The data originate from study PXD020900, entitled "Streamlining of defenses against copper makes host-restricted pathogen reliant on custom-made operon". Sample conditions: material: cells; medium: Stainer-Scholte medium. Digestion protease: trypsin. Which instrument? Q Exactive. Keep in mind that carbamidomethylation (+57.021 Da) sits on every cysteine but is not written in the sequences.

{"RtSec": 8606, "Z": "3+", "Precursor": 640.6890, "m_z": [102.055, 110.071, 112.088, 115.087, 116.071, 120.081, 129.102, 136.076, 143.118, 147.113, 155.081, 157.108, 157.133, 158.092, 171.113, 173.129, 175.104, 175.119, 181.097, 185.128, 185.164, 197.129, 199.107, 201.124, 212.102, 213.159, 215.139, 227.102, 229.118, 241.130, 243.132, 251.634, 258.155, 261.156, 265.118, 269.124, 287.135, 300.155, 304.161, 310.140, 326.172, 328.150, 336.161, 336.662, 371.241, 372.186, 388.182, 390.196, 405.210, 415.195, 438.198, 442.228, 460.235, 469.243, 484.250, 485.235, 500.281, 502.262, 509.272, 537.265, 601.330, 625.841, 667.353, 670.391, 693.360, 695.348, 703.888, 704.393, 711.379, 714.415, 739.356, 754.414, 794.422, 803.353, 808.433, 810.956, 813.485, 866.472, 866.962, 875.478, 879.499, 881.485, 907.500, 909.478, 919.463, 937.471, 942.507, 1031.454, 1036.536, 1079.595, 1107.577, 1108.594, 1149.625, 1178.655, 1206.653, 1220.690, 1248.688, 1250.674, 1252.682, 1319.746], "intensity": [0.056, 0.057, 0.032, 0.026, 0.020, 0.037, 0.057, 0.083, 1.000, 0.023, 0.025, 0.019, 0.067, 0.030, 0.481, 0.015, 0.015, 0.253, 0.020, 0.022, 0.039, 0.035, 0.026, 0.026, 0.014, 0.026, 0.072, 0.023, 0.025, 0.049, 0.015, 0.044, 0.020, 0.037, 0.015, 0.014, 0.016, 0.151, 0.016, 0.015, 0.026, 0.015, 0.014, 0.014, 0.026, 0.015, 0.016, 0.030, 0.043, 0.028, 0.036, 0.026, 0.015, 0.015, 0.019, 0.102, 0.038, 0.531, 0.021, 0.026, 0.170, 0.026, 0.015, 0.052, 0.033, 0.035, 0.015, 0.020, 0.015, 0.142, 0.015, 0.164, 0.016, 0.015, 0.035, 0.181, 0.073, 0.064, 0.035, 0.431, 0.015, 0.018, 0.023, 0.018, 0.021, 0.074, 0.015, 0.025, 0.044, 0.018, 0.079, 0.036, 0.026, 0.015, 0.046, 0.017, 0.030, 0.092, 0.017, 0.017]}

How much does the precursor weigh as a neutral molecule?
That works out to 1919.045 Da: (m/z − 1.00728) × 3.

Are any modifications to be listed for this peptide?
No modifications to list.

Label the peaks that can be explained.
E immonium: 102.055
R-NH3 immonium: 112.088
a2: 143.118
PG internal: 155.081
y1-H2O: 157.108
y1-NH3: 158.092
b2: 171.113
y1: 175.119
PT-H2O internal: 181.097
VL-CO internal: 185.164
VP internal: 197.129
PT internal: 199.107
VE-CO internal: 201.124
PGG internal: 212.102
VL internal: 213.159
IT internal: 215.139
PE internal: 227.102
VE internal: 229.118
EI internal: 243.132
y4²⁺: 251.634
TR internal: 258.155
y2-NH3: 287.135
b3: 300.155
y2: 304.161
PTE-H2O internal: 310.140
PEV internal: 326.172
PTE internal: 328.150
ITR internal: 371.241
y3-NH3: 388.182
y3: 405.210
PGGPE internal: 438.198
y4-H2O: 484.250
y4-NH3: 485.235
EITR internal: 500.281
y4: 502.262
PGGPEV internal: 537.265
y5: 601.330
y12²⁺: 625.841
b6: 670.391
y13²⁺: 703.888
y13²⁺+i: 704.393
y6: 714.415
y14²⁺: 754.414
y15²⁺: 810.956
y7: 813.485
y16-H2O²⁺: 866.472
y16-NH3²⁺: 866.962
y16²⁺: 875.478
b9: 881.485
b11: 1107.577
a12: 1178.655
b12: 1206.653
y12: 1250.674

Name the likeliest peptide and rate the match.
- AVEITRPGGPEVLVPTER | 0.99

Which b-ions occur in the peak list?
b2, b3, b6, b9, b11 and b12.

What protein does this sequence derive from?
NAD(P)H quinone oxidoreductase, PIG3 family (L490_3660, A0ABR4RL30), residues 3 to 20.

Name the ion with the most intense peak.
m/z 143.118 is a2: the first 2 residues (AV), charge 1+, minus CO.